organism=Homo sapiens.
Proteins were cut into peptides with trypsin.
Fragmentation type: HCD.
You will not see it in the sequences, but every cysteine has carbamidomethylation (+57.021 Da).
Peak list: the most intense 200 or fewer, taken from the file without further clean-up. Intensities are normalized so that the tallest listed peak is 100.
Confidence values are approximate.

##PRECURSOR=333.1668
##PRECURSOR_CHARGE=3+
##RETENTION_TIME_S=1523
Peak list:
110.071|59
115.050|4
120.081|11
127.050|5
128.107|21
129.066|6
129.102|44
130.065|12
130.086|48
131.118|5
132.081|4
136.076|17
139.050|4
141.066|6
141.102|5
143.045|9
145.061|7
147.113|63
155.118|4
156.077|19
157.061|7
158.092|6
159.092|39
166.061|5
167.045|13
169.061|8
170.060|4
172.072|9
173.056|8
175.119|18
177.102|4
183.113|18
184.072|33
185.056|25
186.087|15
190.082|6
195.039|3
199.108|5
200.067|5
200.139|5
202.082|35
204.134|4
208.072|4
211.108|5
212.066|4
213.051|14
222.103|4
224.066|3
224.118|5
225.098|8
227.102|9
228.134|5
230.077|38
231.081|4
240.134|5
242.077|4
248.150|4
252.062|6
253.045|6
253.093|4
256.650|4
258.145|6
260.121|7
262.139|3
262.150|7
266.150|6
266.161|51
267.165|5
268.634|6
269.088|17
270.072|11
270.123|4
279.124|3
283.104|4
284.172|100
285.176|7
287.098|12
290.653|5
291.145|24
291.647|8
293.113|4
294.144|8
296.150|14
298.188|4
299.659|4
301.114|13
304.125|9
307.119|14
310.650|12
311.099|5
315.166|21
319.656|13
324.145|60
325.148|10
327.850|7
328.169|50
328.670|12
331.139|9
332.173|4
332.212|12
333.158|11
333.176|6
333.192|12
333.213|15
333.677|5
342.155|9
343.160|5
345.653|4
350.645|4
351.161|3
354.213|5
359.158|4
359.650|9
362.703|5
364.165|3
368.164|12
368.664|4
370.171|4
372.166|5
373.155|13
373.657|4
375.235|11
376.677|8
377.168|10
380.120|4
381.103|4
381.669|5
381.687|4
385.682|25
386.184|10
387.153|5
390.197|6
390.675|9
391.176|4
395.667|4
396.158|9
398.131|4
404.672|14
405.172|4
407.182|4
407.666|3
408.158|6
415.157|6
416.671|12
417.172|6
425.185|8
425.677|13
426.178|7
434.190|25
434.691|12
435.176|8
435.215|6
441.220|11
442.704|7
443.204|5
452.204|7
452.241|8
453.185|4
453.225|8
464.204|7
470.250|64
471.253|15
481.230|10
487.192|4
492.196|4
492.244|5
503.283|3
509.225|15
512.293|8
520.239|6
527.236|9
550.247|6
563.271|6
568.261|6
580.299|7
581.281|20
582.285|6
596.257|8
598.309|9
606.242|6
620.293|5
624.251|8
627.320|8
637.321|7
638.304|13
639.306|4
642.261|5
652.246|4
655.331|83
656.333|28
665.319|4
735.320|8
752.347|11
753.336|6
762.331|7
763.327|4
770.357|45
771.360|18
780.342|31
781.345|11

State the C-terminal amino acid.
Lysine, i.e. K.

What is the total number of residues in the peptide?
Residues: 8.

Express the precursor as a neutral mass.
996.479 Da = 3 × (m/z − 1.00728).

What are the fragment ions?
147.11  y1 +K
284.17  y2 +H
470.25  y3 +W
598.31  y4 +Q
299.66  y4²⁺
655.33  y5 +G
328.17  y5²⁺
770.36  y6 +D
385.68  y6²⁺
442.70  y7²⁺ +N
228.13  b2 +IN
129.10  y1-H2O
130.09  y1-NH3
266.16  y2-H2O
452.24  y3-H2O
453.23  y3-NH3
580.30  y4-H2O
581.28  y4-NH3
291.15  y4-NH3²⁺
638.30  y5-NH3
319.66  y5-NH3²⁺
752.35  y6-H2O
753.34  y6-NH3
376.68  y6-H2O²⁺
377.17  y6-NH3²⁺
434.19  y7-NH3²⁺
211.11  b2-NH3
200.14  a2
315.17  a3
145.06  int(DG-CO)
158.09  int(GQ-CO)
173.06  int(DG)
186.09  int(GQ)
202.08  int(ND-CO)
230.08  int(ND)
287.10  int(NDG)
296.15  int(WH-CO)
301.11  int(DGQ)
324.15  int(WH)
372.17  int(GQW)
415.16  int(NDGQ)
452.20  int(QWH)
487.19  int(DGQW)
509.23  int(GQWH)
110.07  imm. H
159.09  imm. W
231.08  int(ND) isotope
267.17  y2-H2O isotope
285.18  y2 isotope
291.65  y4-NH3²⁺ isotope
325.15  int(WH) isotope
328.67  y5²⁺ isotope
386.18  y6²⁺ isotope
434.69  y7-NH3²⁺ isotope
443.20  y7²⁺ isotope
471.25  y3 isotope
582.29  y4-NH3 isotope
639.31  y5-NH3 isotope
656.33  y5 isotope
771.36  y6 isotope

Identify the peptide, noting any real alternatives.
INDGQWHK
Confidence: 99%

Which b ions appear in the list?
b2.

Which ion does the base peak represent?
Assignment for m/z 284.172: y2, i.e. the last 2 residues (HK), charge 1+.

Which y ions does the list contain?
y1, y2, y3, y4, y5, y6 and y7.

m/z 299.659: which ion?
The peak at m/z 299.659 comes from y4²⁺, that is, the last 4 residues (QWHK), charge 2+.